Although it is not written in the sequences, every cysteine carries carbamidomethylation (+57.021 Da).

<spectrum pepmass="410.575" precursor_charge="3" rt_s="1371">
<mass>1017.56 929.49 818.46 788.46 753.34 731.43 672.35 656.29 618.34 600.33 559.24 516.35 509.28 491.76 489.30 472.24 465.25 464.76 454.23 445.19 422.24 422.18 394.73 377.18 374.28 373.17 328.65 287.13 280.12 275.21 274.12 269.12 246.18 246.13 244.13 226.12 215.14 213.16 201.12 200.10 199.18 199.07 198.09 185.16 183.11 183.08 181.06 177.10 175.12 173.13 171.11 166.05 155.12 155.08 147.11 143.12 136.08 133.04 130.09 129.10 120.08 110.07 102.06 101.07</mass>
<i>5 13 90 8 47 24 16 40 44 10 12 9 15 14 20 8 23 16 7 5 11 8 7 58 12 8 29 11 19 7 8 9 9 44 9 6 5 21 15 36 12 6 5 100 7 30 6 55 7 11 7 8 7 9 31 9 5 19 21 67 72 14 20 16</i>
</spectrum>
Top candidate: LVAQSIEDKVK
Match confidence: 0.99
Modified residues: none | Elemental formula: C54H96N14O18 | Calculated monoisotopic mass: 1228.7027 Da | Bonds covered: 8 of 10 | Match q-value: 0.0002 | From protein: Cardiomyopathy-associated protein 5 (CMYA5, Q8N3K9) | Location: 287-297 | Measured neutral mass: 1228.703 Da | Stretches of unproven order: L1-V2, A3-Q4
Assignments:
- 185.16: a2+
- 818.46: y7+
- 129.10: y1-H2O+
- 618.34: y5+
- 147.11: y1+
- 731.43: y6+
- 465.25: y8-NH3++
- 213.16: b2+
- 130.09: y1-NH3+
- 489.30: y4+
- 102.06: imm. E
- 101.07: imm. Q
- 464.76: y8-H2O++
- 509.28: y9++
- 929.49: y8-NH3+
- 374.28: y3+
- 287.13: int(AQS)
- 600.33: y5-H2O+
- 246.18: y2+
- 269.12: int(AQS-H2O)
- 472.24: int(EDKV)
- 373.17: int(EDK)
- 445.19: int(SIED)
- 1017.56: y9+
Likely co-fragmented peptide: GFCLPPHCSR [z=3] - y1+ 175.12, y3+ 422.18, y4+ 559.24, y5+ 656.29, y6+ 753.34

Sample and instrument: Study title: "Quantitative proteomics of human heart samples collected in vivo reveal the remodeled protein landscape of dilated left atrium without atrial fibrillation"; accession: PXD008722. Material from Homo sapiens was analysed. Sample details: material: right atrium biopsy; clinical group: mitral valve regurgitation; fraction: 6. Proteolytic enzyme: trypsin. The mass spectrometer used was Q Exactive, with HCD as the fragmentation method.